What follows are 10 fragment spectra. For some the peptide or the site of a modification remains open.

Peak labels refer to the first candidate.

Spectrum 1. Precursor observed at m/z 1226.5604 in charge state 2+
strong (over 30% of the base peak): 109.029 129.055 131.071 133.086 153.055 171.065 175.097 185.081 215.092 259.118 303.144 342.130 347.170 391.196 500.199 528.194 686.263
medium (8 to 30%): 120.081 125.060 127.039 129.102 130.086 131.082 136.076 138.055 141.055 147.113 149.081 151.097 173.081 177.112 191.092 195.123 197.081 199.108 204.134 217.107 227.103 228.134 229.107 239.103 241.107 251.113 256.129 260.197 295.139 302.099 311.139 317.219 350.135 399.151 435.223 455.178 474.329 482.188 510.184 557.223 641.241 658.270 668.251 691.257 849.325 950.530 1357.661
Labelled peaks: y1 147.113, y2 260.197, y4 474.329, y9 950.530, y12 1357.661, b2 256.129, b4 500.199, b5 557.223, b6 686.263, b7 849.325, y1-H2O 129.102, y1-NH3 130.086, b4-H2O 482.188, b6-H2O 668.251, a1 131.082, a2 228.134, a6 658.270, internal EDG 302.099, internal PED 342.130, internal GEY 350.135, internal PEDG 399.151, internal PEDGE 528.194, internal PEDGEY 691.257, immonium F 120.081, immonium Y 136.076
Best candidate: (cam)-TPEDGEYFVEYDGGNTFTILK 0.60; alternatively TPE(cam)DGEYFVEYDGGNTFTILK 0.05; alternatively TPED(cam)GEYFVEYDGGNTFTILK 0.05
These differ only in where the modification sits.
Measured neutral mass: 2451.106 Da

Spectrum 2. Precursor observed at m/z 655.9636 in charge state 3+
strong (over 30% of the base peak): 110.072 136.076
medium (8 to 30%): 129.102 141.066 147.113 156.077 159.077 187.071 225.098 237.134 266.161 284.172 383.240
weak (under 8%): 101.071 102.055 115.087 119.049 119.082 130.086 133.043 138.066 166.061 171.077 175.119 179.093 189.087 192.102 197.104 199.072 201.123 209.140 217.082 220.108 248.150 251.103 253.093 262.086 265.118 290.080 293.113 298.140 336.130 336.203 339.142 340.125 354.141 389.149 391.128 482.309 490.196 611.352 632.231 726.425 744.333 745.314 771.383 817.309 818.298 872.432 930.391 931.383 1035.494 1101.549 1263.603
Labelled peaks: y1 147.113, y2 284.172, y3 383.240, y4 482.309, y5 611.352, y6 771.383, y7 872.432, y8 1035.494, y10 1263.603, b2 187.071, b7 818.298, b8 931.383, y1-H2O 129.102, y1-NH3 130.086, y2-H2O 266.161, a2 159.077, internal ES-CO 189.087, internal SH-CO 197.104, internal ES-H2O 199.072, internal VH-CO 209.140, internal ES 217.082, internal SH 225.098, internal VH 237.134, internal HN(deam) 253.093, internal TC(cam) 262.086, internal YT 265.118, internal C(cam)E 290.080, internal YE 293.113, internal ESH-H2O 336.130, internal VVH 336.203, internal SHN(deam) 340.125, internal ESH 354.141, internal C(cam)EV 389.149, internal TC(cam)E 391.128, internal TC(cam)EV 490.196, immonium E 102.055, immonium H 110.072, immonium C(cam) 133.043, immonium Y 136.076
Best candidate: ADYESHN(deam)LYTC(cam)EVVHK 0.80; alternatively ADYESHNLYTC(cam)EVVHK via the M+1 peak 0.10
Deamidation and a 13C precursor both add about 1 Da.
Measured neutral mass: 1964.869 Da

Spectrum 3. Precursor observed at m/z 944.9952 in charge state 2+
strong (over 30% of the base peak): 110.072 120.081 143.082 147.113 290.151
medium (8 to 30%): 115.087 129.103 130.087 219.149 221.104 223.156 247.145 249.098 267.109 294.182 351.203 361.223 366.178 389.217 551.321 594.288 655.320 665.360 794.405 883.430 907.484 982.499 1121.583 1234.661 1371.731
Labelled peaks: y1 147.113, y2 294.182, y3 351.203, y5 551.321, y6 665.360, y7 794.405, y8 907.484, y10 1121.583, y11 1234.661, y12 1371.731, b1 143.082, b2 290.151, b3 389.217, b5 655.320, b7 883.430, b8 982.499, y1-H2O 129.103, y1-NH3 130.087, a1 115.087, a3 361.223, internal FV-CO 219.149, internal FV 247.145, internal EH-H2O 249.098, internal EH 267.109, internal VEH 366.178, immonium H 110.072, immonium F 120.081
Best candidate: (carb)-VFVEHIDVLENSLGFK 0.90
Mods: carbamylation on the N-terminus; Monoisotopic mass: 1887.9731 Da; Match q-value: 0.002; Measured neutral mass: 1887.976 Da

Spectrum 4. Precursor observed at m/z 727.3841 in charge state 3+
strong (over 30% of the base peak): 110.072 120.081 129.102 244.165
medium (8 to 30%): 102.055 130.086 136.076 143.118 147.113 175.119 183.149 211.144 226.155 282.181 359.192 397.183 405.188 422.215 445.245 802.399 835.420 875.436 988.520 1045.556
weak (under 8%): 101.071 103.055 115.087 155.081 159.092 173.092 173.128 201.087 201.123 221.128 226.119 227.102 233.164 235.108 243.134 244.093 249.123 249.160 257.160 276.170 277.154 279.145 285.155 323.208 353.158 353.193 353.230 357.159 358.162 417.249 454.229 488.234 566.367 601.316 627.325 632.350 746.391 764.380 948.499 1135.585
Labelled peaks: y1 147.113, y2 244.165, y3 359.192, y4 488.234, y5 601.316, y6 764.380, y7 835.420, y8 948.499, y9 1045.556, b2 285.155, b3 422.215, b5 632.350, b6 746.391, b7 875.436, b8 988.520, b9 1135.585, y1-H2O 129.102, y1-NH3 130.086, y2-H2O 226.155, b3-NH3 405.188, a2 257.160, internal PL-CO 183.149, internal PL 211.144, internal AY 235.108, internal EL 243.134, internal NE 244.093, internal YI-CO 249.160, internal YI 277.154, internal PLA 282.181, internal IED 358.162, internal PLAY 445.245, internal PLNE 454.229, immonium E 102.055, immonium H 110.072, immonium F 120.081, immonium Y 136.076
Best candidate: (cam)-NLHPLNELFPLAYIEDPK 0.70
Measured neutral mass: 2179.130 Da

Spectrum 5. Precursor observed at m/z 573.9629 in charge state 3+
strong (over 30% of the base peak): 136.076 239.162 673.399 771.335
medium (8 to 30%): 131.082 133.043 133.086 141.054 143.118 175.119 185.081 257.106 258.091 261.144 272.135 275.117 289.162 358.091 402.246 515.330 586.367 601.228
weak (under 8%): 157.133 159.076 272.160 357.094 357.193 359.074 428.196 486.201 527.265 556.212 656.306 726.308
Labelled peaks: y1 175.119, y2 289.162, y3 402.246, y4 515.330, y5 586.367, y6 673.399, b3 428.196, b4 527.265, b5 656.306, b6 771.335, y2-NH3 272.135, a1 143.118, internal SA-CO 131.082, internal SA 159.076, internal PC(cam) 258.091, internal LSA 272.160, internal PC(cam)VE 486.201, internal PC(cam)VED 601.228, immonium C(cam) 133.043, immonium Y 136.076
Best candidate: (cam)-LPC(cam)VEDYLSAILNR 0.75
Measured neutral mass: 1718.867 Da

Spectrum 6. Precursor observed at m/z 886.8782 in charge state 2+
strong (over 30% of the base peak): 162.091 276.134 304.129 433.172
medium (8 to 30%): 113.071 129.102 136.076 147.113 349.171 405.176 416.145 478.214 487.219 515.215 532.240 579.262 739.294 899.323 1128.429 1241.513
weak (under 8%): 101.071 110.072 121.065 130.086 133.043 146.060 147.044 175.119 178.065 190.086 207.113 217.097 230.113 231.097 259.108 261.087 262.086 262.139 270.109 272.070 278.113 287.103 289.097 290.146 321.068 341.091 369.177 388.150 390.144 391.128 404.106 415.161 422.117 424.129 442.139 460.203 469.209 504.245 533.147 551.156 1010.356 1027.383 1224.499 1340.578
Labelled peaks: y1 147.113, y2 262.139, y3 349.171, y4 478.214, y5 579.262, y6 739.294, y7 899.323, y8 1027.383, y9 1128.429, y10 1241.513, y11 1340.578, b1 190.086, b2 304.129, b3 433.172, b4 532.240, y1-H2O 129.102, y1-NH3 130.086, y4-H2O 460.203, y8-NH3 1010.356, b2-NH3 287.103, b3-H2O 415.161, b3-NH3 416.145, b4-NH3 515.215, a1 162.091, a2 276.134, a3 405.176, a4 504.245, internal TQ 230.113, internal TE 231.097, internal C(cam)T 262.086, internal QC(cam) 289.097, internal C(cam)C(cam) 321.068, internal TQC(cam) 390.144, internal C(cam)TE 391.128, internal C(cam)C(cam)T-H2O 404.106, internal C(cam)C(cam)T 422.117, internal C(cam)C(cam)TE 551.156, immonium Q 101.071, immonium C(cam) 133.043, immonium Y 136.076
Best candidate: (+26)-YNEVLTQC(cam)C(cam)TESDK 0.80
Measured neutral mass: 1771.742 Da

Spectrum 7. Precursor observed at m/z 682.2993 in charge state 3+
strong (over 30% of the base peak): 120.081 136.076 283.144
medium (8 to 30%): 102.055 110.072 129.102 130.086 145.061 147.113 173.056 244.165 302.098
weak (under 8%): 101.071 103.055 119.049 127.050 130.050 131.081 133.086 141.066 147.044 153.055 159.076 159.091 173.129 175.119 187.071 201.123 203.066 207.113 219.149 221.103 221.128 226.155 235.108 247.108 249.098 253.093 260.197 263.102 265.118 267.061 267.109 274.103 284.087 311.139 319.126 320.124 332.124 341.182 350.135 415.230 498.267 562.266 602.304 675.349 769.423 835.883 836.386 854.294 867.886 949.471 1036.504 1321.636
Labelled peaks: y1 147.113, y2 244.165, y4 415.230, y5 562.266, y6 675.349, y17++ 867.886, b2 311.139, b7 854.294, y1-H2O 129.102, y1-NH3 130.086, y2-H2O 226.155, y3-NH3 341.182, y5-CH4SO 498.267, y8-CH4SO 769.423, y14-CH4SO 1321.636, y17-CH4SO++ 835.883, a2 283.144, internal SA-CO 131.081, internal SA-H2O 141.066, internal SA 159.076, internal LS-CO 173.129, internal LS 201.123, internal DS 203.066, internal SF-CO 207.113, internal SF 235.108, internal FD 263.102, internal FDS-H2O 332.124, internal FDS 350.135, immonium F 120.081, immonium Y 136.076, y17-CH4SO++ isotope 836.386
Best candidate: YFDSFGDLSSASAIM(ox)GNPK plus a sodium ion in place of a proton (+21.982 Da), site not determined 0.40
Measured neutral mass: 2043.876 Da

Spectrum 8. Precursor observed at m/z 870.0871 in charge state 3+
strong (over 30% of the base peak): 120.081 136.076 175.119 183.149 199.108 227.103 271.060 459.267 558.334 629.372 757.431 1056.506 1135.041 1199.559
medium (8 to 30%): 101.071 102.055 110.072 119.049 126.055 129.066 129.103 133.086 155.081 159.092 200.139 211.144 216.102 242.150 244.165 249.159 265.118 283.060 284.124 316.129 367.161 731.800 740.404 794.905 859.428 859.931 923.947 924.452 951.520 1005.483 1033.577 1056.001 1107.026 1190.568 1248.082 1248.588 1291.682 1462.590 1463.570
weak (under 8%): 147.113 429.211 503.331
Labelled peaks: y1 175.119, y4 459.267, y5 558.334, y6 629.372, y7 757.431, y9 1033.577, y14++ 794.905, y15++ 859.428, y16++ 923.947, y17++ 1005.483, y18++ 1056.001, y20++ 1135.041, y21++ 1199.559, y22++ 1248.082, b2 211.144, y7-NH3 740.404, a2 183.149, internal GA 129.066, internal PE-CO 199.108, internal PE 227.103, internal LQ 242.150, internal TY 265.118, internal PEG 284.124, immonium Q 101.071, immonium E 102.055, immonium Y 136.076, y15++ isotope 859.931, y16++ isotope 924.452, y18++ isotope 1056.506, y22++ isotope 1248.588
Best candidate: LPEGTTYEEYLGAEYLQAVGNIR + a sodium ion in place of a proton (+21.982 Da) (site open) 0.90
Measured neutral mass: 2607.239 Da

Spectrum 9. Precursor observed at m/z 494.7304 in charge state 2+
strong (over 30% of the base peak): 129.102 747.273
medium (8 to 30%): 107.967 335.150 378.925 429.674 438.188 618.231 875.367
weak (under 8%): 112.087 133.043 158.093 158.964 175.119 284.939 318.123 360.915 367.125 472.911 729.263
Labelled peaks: y1 175.119, y2 335.150, y5 618.231, y6 747.273, y7 875.367, y7++ 438.188, y1-NH3 158.093, y2-NH3 318.123, y6-H2O 729.263, y7-NH3++ 429.674, immonium R-NH3 112.087, immonium C(cam) 133.043
Best candidate: IKEN(-nh3)GEC(cam)R 0.70
Measured neutral mass: 987.446 Da

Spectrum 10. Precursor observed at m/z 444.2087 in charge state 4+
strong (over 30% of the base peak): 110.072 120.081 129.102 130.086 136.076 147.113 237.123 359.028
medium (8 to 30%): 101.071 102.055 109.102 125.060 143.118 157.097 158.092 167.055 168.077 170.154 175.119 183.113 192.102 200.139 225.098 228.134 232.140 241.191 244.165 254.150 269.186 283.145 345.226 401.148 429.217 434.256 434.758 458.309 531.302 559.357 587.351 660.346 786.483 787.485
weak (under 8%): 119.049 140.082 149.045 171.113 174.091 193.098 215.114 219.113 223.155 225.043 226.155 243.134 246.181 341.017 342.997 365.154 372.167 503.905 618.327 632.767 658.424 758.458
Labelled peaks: no assignments
Best candidate: unidentified
Measured neutral mass: 1772.806 Da

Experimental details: The origin of the sample is Rattus norvegicus. The protease used was trypsin.